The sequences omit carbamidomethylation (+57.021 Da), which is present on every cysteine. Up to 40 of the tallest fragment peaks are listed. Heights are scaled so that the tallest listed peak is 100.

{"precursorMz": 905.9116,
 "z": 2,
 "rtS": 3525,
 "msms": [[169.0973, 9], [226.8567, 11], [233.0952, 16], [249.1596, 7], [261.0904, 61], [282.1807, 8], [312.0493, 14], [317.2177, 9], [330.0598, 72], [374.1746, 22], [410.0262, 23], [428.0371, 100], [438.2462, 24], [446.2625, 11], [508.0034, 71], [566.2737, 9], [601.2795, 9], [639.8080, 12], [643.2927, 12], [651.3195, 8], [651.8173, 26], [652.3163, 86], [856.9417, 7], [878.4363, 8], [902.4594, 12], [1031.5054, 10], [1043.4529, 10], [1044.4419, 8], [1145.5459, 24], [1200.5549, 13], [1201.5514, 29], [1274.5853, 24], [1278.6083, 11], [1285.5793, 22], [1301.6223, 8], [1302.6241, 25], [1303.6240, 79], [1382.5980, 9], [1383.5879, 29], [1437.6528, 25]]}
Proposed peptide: MEIYENENDQVEAVK
Match probability: 0.99
Mods: none | Precursor error: -0.2 ppm | Backbone bonds with an ion: 8 of 14 | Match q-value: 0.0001 | From protein: Ancillary SecYEG translocon subunit (yfgM, P76576) | Protein's organism: Escherichia coli | Measured neutral mass: 1809.809 Da
Peak assignments: 317.22: y(3); 446.26: y(4); 902.46: y(8); 1031.51: y(9); 1145.55: y(10); 1274.59: y(11); 1437.65: y(12); 261.09: b(2); 374.17: b(3); 233.10: a(2)

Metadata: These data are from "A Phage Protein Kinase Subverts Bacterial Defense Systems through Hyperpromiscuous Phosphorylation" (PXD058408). Biological source: Escherichia coli. Cells were lysed in guanidinium buffer, proteins precipitated on filter plates and digested with trypsin, and phosphopeptides enriched with Fe-NTA beads. Sample conditions: material: cells. Digestion: trypsin. Fragmentation = HCD.